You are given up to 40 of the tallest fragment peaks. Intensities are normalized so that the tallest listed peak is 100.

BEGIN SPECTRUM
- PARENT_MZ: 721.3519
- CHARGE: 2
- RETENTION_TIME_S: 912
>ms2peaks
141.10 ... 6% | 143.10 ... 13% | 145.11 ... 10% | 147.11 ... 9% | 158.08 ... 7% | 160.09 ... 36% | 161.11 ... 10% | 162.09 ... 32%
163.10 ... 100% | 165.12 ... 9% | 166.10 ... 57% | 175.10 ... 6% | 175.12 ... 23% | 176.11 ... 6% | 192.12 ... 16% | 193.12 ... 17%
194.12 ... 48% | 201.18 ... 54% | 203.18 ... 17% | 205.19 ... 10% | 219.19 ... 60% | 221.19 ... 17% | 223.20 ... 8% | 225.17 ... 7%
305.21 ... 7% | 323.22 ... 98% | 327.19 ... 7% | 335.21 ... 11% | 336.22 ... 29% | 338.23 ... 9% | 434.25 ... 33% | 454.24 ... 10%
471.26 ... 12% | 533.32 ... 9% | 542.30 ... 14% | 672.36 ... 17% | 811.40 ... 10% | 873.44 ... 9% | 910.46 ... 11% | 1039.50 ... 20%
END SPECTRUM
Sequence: (+304.21)-EVAS(+79.97)EAPAQR
Estimated probability: 0.99
Modified residues: an iTRAQ 8-plex tag on the N-terminus and phosphorylation on S4 | Elemental formula: C50[13C]7H97N17[15N]O23P | Error: -1.7 ppm | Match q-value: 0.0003
Matched peaks: 175.12 [y1]; 434.25 [b1]; 454.24 [y4-17]; 471.26 [y4]; 533.32 [b2]; 542.30 [y5]; 672.36 [prec-98^2+]; 811.40 [y8-98]; 910.46 [y9-98]

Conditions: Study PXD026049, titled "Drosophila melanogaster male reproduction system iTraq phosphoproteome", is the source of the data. The sample analysed here came from Drosophila melanogaster. Recorded for this sample: material: male reproductive system (testis, accessory gland, ejaculatory duct, ejaculatory bulb); extract: TiO2 phosphopeptide enrichment; mixed conditions: Wolbachia wMel-infected and uninfected males, 3 replicates each. Enzyme used for proteolysis: trypsin. MS/MS on Q Exactive HF, fragmentation by HCD.